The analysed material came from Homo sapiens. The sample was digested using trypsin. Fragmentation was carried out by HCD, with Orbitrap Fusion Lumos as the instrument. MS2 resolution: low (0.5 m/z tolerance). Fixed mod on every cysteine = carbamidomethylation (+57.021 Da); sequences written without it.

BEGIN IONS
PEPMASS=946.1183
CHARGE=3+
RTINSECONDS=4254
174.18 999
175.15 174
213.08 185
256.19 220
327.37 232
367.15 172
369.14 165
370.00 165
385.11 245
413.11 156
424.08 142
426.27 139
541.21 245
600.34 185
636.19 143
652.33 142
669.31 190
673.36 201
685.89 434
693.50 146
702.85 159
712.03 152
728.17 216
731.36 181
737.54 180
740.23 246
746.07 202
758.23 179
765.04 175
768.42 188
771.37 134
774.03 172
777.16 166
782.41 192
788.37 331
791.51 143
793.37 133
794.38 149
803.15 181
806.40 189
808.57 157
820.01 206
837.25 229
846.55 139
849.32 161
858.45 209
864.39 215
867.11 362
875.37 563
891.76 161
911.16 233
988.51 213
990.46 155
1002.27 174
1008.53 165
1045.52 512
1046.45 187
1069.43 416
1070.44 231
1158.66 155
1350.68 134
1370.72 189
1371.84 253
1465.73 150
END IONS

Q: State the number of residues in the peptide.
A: Residue count: 30.

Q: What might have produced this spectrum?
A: AHCGDPVSLAAAGDGSPDIGPTGELSGSLK (confident, 99%)

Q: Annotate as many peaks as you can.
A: 174.18 -> y3^2 | 367.15 -> y7^2 | 369.14 -> b3 | 426.27 -> b4 | 541.21 -> b5 | 685.89 -> y14^2 | 758.23 -> y16^2 | 782.41 -> b17^2 | 806.40 -> b8-H2O or y17-H2O^2 | 988.51 -> y10 | 990.46 -> b10-H2O | 1008.53 -> b10 | 1045.52 -> y11 | 1046.45 -> y11 13C | 1158.66 -> y12 | 1370.72 -> y14

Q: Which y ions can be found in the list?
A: y3, y7, y10, y11, y12, y14 and y16.

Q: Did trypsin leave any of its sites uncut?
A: None were missed.